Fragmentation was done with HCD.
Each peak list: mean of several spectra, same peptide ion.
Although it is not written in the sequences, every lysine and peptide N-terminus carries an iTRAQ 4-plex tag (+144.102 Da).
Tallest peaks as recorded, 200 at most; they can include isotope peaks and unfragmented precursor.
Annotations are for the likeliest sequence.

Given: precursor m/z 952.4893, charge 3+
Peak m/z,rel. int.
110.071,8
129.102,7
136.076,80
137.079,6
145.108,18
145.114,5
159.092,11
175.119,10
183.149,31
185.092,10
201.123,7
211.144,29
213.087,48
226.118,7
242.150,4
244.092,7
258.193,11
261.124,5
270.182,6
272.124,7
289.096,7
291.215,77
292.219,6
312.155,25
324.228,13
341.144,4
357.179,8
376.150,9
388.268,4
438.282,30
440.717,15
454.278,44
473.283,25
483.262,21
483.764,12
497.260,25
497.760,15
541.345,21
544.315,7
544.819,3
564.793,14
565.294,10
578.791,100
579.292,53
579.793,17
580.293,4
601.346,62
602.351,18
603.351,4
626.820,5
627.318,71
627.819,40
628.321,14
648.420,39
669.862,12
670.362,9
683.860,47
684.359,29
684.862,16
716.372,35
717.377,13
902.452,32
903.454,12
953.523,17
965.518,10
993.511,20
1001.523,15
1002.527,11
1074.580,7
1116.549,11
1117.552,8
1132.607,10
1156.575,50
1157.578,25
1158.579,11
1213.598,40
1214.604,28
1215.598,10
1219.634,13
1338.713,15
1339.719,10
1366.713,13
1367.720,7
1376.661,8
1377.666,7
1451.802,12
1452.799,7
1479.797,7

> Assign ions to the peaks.
136.076 = immonium Y, 137.079 = immonium Y iso1, 145.108 = whole tag, 159.092 = immonium W, 183.149 = internal PI-28, 185.092 = internal PD-28, 211.144 = internal PI, 213.087 = internal PD, 261.124 = internal YP, 291.215 = y(1), 292.219 = y(1) iso1, 312.155 = internal PDV, 324.228 = internal PIL, 376.150 = internal YPD, 440.717 = b(6)^2, 454.278 = y(2), 497.260 = b(7)^2, 497.760 = b(7)^2 iso1, 578.791 = b(8)^2, 579.292 = b(8)^2 iso1, 579.793 = b(8)^2 iso2, 580.293 = b(8)^2 iso3, 601.346 = y(3), 602.351 = y(3) iso1, 603.351 = y(3) iso2, 627.318 = b(9)^2, 627.819 = b(9)^2 iso1, 628.321 = b(9)^2 iso2, 683.860 = b(10)^2, 684.359 = b(10)^2 iso1, 684.862 = b(10)^2 iso2, 716.372 = y(4), 717.377 = y(4) iso1, 902.452 = y(5), 903.454 = y(5) iso1, 965.518 = a(7), 993.511 = b(7), 1001.523 = y(6), 1002.527 = y(6) iso1, 1116.549 = y(7), 1117.552 = y(7) iso1, 1156.575 = b(8), 1157.578 = b(8) iso1, 1158.579 = b(8) iso2, 1213.598 = y(8), 1214.604 = y(8) iso1, 1215.598 = y(8) iso2, 1338.713 = a(10), 1339.719 = a(10) iso1, 1366.713 = b(10), 1367.720 = b(10) iso1, 1376.661 = y(9), 1377.666 = y(9) iso1, 1451.802 = a(11), 1452.799 = a(11) iso1, 1479.797 = b(11)

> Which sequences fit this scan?
ESDRFTLYPILYPDVWDFYK
Confidence: very high

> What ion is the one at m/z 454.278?
You are looking at y(2) at m/z 454.278, which corresponds to the last 2 residues (YK), charge 1+.

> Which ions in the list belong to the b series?
b6, b7, b8, b9, b10 and b11.

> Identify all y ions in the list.
y1, y2, y3, y4, y5, y6, y7, y8 and y9.